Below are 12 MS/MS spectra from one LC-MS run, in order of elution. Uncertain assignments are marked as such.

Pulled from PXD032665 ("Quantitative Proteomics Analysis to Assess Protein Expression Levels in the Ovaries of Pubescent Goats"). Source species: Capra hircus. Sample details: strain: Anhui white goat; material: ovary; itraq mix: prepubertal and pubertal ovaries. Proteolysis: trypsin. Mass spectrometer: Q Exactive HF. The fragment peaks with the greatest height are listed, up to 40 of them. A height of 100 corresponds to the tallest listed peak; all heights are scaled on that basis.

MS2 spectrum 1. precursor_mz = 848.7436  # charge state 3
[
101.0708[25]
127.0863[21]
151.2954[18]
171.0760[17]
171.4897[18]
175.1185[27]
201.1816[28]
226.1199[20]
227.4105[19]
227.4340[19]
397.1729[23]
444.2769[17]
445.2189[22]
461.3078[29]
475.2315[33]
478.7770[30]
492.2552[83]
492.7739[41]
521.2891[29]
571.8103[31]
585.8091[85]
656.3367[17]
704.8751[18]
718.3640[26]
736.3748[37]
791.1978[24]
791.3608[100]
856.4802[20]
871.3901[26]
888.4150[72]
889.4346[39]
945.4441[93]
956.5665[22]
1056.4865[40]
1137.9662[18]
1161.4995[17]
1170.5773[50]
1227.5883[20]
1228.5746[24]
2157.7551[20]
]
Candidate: [iTRAQ8plex]-RGPP[Oxidation]GAQGEM[Oxidation]GPQGPP[Oxidation]GEP[Oxidation]GFR
Confidence: 0.65
Other candidates: other, probability 0.35
Observed mass: 2543.209 Da
What each peak is: 175.1185 [y1], 492.2552 [y4], 791.3608 [y7], 888.4150 [y8], 945.4441 [y9], 1227.5883 [y12], 461.3078 [b1], 856.4802 [b6], 492.7739 [b7++], 521.2891 [b8++], 585.8091 [b9++], 736.3748 [b12++], 475.2315 [y4-NH3], 871.3901 [y8-NH3], 1056.4865 [y10-NH3], 171.0760 [int P[Oxidation]G], 226.1199 [int PQ], 397.1729 [int PP[Oxidation]GE], 101.0708 [immonium Q]

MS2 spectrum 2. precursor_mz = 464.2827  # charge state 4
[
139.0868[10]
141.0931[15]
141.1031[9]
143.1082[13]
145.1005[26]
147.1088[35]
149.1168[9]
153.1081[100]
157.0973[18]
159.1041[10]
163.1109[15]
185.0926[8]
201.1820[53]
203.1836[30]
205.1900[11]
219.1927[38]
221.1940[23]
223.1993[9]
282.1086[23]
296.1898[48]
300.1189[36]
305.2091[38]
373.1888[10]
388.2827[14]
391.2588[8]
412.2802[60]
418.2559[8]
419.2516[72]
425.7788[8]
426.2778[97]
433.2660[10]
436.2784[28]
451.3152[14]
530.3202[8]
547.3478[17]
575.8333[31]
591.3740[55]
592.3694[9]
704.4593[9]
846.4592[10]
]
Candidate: [iTRAQ8plex]-NK[iTRAQ8plex]PSDLGT[Dehydrated]K[iTRAQ8plex]
Confidence: 0.90
Modified residues: an iTRAQ 8-plex tag on the N-terminus, an iTRAQ 8-plex tag on K2, dehydration on T8 and an iTRAQ 8-plex tag on K9 | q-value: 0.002 | Observed mass: 1853.102 Da
What each peak is: 451.3152 [y1], 591.3740 [y3], 296.1898 [y3++], 704.4593 [y4], 419.2516 [b1], 426.2778 [b2++], 575.8333 [b5++], 391.2588 [a1], 282.1086 [int PSD-H2O], 300.1189 [int PSD], 305.2091 [tag ion]

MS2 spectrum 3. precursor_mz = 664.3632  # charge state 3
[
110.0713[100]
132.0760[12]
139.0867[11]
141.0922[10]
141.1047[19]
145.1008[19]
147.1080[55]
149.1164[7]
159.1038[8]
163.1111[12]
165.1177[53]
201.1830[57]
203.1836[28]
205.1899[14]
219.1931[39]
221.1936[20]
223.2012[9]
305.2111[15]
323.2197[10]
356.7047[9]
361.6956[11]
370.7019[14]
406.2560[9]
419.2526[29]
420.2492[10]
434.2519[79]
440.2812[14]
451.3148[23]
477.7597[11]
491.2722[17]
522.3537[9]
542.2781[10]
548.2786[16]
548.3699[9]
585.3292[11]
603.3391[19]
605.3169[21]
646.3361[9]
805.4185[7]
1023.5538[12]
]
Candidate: [iTRAQ8plex]-NPSHVNELC[Carbamidomethyl]SPK[iTRAQ8plex] at M+1
Confidence: 0.45
Other candidates: other, probability 0.55
Observed mass: 1990.068 Da (M+1 peak)
What each peak is: 451.3148 [y1], 548.3699 [y2], 419.2526 [b1], 603.3391 [b3], 370.7019 [b4++], 585.3292 [b3-H2O], 361.6956 [b4-H2O++], 110.0713 [immonium H], 305.2111 [tag ion]

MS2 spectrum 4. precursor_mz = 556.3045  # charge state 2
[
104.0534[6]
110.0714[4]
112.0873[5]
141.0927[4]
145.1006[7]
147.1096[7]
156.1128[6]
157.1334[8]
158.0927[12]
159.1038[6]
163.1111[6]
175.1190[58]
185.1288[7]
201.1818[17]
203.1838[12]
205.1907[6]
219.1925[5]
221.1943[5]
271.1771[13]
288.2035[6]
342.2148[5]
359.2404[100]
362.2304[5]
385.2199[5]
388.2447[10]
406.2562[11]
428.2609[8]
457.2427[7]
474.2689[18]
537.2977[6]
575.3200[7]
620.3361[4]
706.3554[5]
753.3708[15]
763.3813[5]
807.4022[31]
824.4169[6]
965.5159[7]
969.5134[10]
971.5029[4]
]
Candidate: [iTRAQ8plex]-TMTN[Deamidated]ALR
Confidence: 0.99
Modified residues: an iTRAQ 8-plex tag on the N-terminus and deamidation on N4 | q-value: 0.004 | Observed mass: 1110.594 Da
What each peak is: 175.1190 [y1], 288.2035 [y2], 359.2404 [y3], 474.2689 [y4], 575.3200 [y5], 706.3554 [y6], 406.2562 [b1], 537.2977 [b2], 753.3708 [b4], 824.4169 [b5], 158.0927 [y1-NH3], 271.1771 [y2-NH3], 342.2148 [y3-NH3], 457.2427 [y4-NH3], 620.3361 [b3-H2O], 157.1334 [int AL-CO], 185.1288 [int AL], 104.0534 [immonium M], 112.0873 [immonium R-NH3]

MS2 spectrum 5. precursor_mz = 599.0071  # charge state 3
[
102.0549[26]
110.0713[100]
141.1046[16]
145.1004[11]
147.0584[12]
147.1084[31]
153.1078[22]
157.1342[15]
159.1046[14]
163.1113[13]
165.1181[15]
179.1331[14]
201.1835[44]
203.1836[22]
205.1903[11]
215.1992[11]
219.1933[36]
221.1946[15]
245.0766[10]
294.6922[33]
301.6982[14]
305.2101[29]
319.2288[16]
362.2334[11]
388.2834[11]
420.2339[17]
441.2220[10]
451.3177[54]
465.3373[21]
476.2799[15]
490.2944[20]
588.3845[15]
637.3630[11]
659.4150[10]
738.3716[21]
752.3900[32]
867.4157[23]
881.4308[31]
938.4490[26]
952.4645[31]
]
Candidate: unknown
Observed mass: 1793.999 Da

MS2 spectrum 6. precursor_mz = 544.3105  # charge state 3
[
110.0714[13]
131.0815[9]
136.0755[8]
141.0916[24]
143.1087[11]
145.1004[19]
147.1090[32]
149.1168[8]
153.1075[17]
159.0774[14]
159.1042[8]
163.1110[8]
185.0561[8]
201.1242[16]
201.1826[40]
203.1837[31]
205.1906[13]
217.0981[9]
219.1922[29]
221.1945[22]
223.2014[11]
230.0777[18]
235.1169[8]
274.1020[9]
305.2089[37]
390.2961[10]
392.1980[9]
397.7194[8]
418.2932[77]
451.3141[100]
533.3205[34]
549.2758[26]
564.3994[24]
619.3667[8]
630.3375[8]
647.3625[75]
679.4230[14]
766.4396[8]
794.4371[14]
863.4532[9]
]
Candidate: [iTRAQ8plex]-IN[Deamidated]NFSADIK[iTRAQ8plex]
Confidence: 0.95
Modified residues: an iTRAQ 8-plex tag on the N-terminus, deamidation on N2 and an iTRAQ 8-plex tag on K9 | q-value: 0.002 | Observed mass: 1629.910 Da
What each peak is: 451.3141 [y1], 564.3994 [y2], 679.4230 [y3], 418.2932 [b1], 533.3205 [b2], 647.3625 [b3], 794.4371 [b4], 630.3375 [b3-NH3], 863.4532 [b5-H2O], 390.2961 [a1], 619.3667 [a3], 766.4396 [a4], 131.0815 [int SA-CO], 159.0774 [int SA], 230.0777 [int N[Deamidated]N], 274.1020 [int SAD], 305.2089 [tag ion]

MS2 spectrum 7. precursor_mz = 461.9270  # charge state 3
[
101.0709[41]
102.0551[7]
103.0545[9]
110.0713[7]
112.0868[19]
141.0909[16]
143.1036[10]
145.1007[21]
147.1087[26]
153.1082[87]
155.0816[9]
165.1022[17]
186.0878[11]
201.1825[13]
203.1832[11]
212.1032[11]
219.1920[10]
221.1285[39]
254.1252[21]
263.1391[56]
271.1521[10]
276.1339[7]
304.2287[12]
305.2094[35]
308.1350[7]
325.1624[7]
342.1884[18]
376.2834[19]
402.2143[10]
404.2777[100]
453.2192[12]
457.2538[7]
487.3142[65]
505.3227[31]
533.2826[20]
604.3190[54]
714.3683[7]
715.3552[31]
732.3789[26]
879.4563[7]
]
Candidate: [iTRAQ8plex]-VTFQANRPF
Confidence: 0.99
Modified residues: an iTRAQ 8-plex tag on the N-terminus | Observed mass: 1382.759 Da | Cleavage: one end was not made by the enzyme
What each peak is: 263.1391 [y2], 533.2826 [y4], 604.3190 [y5], 732.3789 [y6], 404.2777 [b1], 402.2143 [y3-NH3], 715.3552 [y6-NH3], 487.3142 [b2-H2O], 376.2834 [a1], 186.0878 [int AN], 271.1521 [int NR], 276.1339 [int FQ], 342.1884 [int ANR], 101.0709 [immonium Q], 112.0868 [immonium R-NH3]

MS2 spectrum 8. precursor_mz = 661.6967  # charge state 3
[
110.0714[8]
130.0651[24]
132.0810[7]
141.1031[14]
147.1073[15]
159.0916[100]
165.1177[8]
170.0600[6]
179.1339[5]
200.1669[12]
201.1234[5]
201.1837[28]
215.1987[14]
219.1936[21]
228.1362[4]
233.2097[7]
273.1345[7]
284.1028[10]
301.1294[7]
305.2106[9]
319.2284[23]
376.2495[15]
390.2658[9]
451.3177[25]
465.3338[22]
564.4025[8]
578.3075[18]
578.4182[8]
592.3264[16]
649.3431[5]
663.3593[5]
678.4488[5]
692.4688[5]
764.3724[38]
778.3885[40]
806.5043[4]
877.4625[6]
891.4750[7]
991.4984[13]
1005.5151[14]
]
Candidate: no reliable match
Observed mass: 1982.068 Da

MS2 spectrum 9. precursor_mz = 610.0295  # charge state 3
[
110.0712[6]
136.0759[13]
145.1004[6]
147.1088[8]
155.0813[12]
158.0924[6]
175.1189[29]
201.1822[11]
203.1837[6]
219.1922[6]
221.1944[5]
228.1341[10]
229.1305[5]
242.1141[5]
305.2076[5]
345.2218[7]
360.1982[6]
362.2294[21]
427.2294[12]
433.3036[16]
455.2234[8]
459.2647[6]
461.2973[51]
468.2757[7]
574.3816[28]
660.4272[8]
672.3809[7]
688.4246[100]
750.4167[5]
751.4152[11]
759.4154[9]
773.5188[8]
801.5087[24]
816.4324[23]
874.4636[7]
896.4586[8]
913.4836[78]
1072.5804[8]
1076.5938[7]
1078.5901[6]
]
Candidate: [iTRAQ8plex]-GVINIIPGSGGVVGQR at M+1
Confidence: 0.99
Modified residues: an iTRAQ 8-plex tag on the N-terminus | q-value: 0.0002 | Observed mass: 1827.067 Da (M+1 peak)
What each peak is: 175.1189 [y1], 360.1982 [y3], 459.2647 [y4], 672.3809 [y7], 759.4154 [y8], 816.4324 [y9], 913.4836 [y10], 362.2294 [b1], 461.2973 [b2], 574.3816 [b3], 688.4246 [b4], 801.5087 [b5], 158.0924 [y1-NH3], 896.4586 [y10-NH3], 433.3036 [a2], 660.4272 [a4], 773.5188 [a5], 155.0813 [int PG], 228.1341 [int IN], 242.1141 [int PGS], 455.2234 [int PGSGGV]

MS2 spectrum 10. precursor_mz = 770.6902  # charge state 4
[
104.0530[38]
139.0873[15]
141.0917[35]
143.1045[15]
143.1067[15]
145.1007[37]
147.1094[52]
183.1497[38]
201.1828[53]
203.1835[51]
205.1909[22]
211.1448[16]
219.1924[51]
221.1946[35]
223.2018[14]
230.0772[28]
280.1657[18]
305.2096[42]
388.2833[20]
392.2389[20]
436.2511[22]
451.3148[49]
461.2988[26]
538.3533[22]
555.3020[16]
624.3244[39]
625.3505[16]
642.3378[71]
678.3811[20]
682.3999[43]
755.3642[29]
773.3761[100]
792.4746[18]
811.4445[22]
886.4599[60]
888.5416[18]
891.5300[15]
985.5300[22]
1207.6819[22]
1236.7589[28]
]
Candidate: [iTRAQ8plex]-SYSMIVNN[Deamidated]LLK[iTRAQ8plex]PISVEGSSK[iTRAQ8plex]
Confidence: 0.40
Other candidates: [iTRAQ8plex]-SYSMIVN[Deamidated]NLLK[iTRAQ8plex]PISVEGSSK[iTRAQ8plex], probability 0.40; [iTRAQ8plex]-SYSMIVNNLLK[iTRAQ8plex]PISVEGSSK[iTRAQ8plex] at M+1, probability 0.15
Observed mass: 3078.732 Da
What each peak is for the first candidate: 451.3148 [y1], 538.3533 [y2], 682.3999 [y4], 811.4445 [y5], 1207.6819 [y9], 392.2389 [b1], 555.3020 [b2], 642.3378 [b3], 773.3761 [b4], 886.4599 [b5], 985.5300 [b6], 624.3244 [b3-H2O], 755.3642 [b4-H2O], 183.1497 [int PI-CO], 211.1448 [int PI], 230.0772 [int NN[Deamidated]], 104.0530 [immonium M], 305.2096 [tag ion]

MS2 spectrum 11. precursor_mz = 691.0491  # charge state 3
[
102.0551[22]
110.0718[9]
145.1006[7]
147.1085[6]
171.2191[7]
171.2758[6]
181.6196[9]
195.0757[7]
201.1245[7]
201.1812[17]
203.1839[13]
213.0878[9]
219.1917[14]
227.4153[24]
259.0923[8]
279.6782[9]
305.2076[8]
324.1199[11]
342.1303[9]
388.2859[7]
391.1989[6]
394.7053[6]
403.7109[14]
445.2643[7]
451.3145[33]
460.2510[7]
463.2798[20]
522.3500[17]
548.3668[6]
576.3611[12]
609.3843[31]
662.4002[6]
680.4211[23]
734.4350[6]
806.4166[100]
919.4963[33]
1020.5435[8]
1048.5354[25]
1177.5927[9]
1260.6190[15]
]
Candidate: unidentified
Observed mass: 2070.125 Da

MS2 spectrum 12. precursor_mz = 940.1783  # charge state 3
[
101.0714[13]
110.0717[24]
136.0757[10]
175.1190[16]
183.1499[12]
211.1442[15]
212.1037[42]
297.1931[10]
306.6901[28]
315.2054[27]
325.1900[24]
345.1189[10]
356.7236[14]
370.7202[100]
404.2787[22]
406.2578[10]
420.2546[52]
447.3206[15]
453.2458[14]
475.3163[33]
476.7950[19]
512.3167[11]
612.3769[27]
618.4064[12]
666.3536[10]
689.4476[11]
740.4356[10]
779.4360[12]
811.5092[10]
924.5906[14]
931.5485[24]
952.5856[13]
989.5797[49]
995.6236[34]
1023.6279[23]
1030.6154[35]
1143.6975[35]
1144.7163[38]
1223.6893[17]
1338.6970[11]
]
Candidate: [iTRAQ8plex]-IH[Carbamidomethyl]QVLAPSC[Carbamidomethyl]LDSFPLLSAYVAR
Confidence: 0.40
Other candidates: other, probability 0.60
Observed mass: 2817.513 Da
What each peak is: 175.1190 [y1], 666.3536 [y6], 779.4360 [y7], 989.5797 [y9], 1223.6893 [y11], 1338.6970 [y12], 612.3769 [b2], 306.6901 [b2++], 740.4356 [b3], 370.7202 [b3++], 420.2546 [b4++], 952.5856 [b5], 476.7950 [b5++], 1023.6279 [b6], 512.3167 [b6++], 924.5906 [a5], 995.6236 [a6], 183.1499 [int PL-CO], 211.1442 [int PL], 345.1189 [int PSC[Carbamidomethyl]], 101.0714 [immonium Q], 110.0717 [immonium H], 136.0757 [immonium Y]